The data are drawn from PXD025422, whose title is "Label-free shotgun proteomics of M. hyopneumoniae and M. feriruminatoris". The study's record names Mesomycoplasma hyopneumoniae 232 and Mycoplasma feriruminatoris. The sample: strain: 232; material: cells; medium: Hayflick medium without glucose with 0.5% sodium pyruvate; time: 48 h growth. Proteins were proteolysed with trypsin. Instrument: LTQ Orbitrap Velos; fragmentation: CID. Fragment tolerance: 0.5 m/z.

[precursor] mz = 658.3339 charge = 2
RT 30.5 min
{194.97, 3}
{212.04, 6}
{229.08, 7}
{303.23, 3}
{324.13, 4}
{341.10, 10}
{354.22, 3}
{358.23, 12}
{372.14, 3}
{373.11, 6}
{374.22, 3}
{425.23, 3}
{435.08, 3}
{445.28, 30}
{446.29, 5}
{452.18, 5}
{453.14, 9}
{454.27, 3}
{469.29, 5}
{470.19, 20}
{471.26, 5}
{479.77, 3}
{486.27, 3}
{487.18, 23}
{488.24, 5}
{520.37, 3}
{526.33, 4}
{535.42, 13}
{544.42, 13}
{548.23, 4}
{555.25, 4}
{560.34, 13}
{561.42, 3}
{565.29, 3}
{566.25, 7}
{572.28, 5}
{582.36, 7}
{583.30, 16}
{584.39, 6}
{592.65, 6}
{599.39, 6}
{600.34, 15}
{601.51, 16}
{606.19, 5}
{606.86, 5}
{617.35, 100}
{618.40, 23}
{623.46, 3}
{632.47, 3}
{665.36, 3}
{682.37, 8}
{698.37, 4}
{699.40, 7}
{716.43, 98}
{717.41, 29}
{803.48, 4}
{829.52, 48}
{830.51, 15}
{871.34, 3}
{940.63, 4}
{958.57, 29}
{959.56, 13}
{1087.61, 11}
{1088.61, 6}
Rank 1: NNEEIVGDAAKR [99%]
Mods: none
Chemical formula: C53H90N18O21
Monoisotopic mass: 1314.6528 Da
Precursor error: +0.3 ppm
Cleavages seen: 9 of 11
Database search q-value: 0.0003
From protein: Chaperone protein DnaK (dnaK, Q49539)
Residues: 46-57
Taxon: Mesomycoplasma hyopneumoniae
Neutral mass: 1314.653 Da
Order not fixed by the main ion series: K11-R12
Peaks accounted for:
y2 303.23
y4 445.28
y5 560.34
y6 617.35
y7 716.43
y8 829.52
y9 958.57
y9++ 479.77
y10 1087.61
y10++ 544.42
y11++ 601.51
b2 229.08
b3 358.23
b4 487.18
b8 871.34
y6-H2O 599.39
y7-H2O 698.37
y9-H2O 940.63
y10-H2O++ 535.42
b2-NH3 212.04
b3-NH3 341.10
b4-H2O 469.29
b4-NH3 470.19
b5-H2O 582.36
b5-NH3 583.30
b6-NH3 682.37
a5 572.28
b5 or y6-NH3 600.34
y4 M+1 446.29
b4-NH3 M+1 471.26
b4 M+1 488.24
y5 M+1 561.42
b5-NH3 M+1 584.39
y6 M+1 618.40
y7 M+1 717.41
y8 M+1 830.51
y9 M+1 959.56
y10 M+1 1088.61